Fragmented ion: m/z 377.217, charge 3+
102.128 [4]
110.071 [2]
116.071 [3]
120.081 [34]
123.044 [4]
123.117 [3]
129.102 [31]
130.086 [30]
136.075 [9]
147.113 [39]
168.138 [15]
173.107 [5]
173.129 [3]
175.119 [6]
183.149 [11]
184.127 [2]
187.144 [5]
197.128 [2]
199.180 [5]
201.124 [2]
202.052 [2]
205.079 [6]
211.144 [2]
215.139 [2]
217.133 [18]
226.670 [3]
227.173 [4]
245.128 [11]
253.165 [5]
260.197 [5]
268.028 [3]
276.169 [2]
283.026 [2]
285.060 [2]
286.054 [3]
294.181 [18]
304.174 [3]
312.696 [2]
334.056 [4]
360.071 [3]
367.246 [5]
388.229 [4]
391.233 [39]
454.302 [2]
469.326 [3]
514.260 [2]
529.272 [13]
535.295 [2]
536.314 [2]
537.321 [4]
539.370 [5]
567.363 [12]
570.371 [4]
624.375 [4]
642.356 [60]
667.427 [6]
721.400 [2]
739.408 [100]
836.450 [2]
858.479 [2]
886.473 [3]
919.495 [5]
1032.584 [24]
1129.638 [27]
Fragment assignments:
| m/z | ion |
|---|---|
| 147.113 | y1 |
| 294.181 | y2 |
| 391.233 | y3 |
| 919.495 | y8 |
| 1032.584 | y9 |
| 211.144 | b2 |
| 367.246 | b3 |
| 184.127 | b3(2+) |
| 567.363 | b5 |
| 312.696 | b6(2+) |
| 739.408 | b7 |
| 129.102 | y1-18 |
| 130.086 | y1-17 |
| 276.169 | y2-18 |
| 175.119 | b3-18(2+) |
| 721.400 | b7-18 |
| 183.149 | a2 |
| 539.370 | a5 |
| 1129.638 | prec |
| 173.129 | int(IS-28) |
| 201.124 | int(IS) |
| 217.133 | int(PF-28) |
| 245.128 | int(PF) |
| 120.081 | imm. F |
Call: PLRISGDPFK
Reliability: 99%
Other possibilities: none close
Modifications: none
Formula: C52H84N14O14
Intensity explained: 66%
Protein match: Far upstream element-binding protein 1 isoform X1 (fubp1, A0AB32TXQ2)
Neutral mass: 1128.629 Da
Residues whose order the peaks leave open: I4-S5

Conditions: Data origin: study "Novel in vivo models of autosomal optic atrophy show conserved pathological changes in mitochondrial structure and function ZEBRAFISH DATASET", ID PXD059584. Material from Danio rerio was analysed. Proteolysis: trypsin. Acquisition instrument: Q Exactive. Processing: isotope clusters collapsed and converted to charge 1; other peaks left as measured.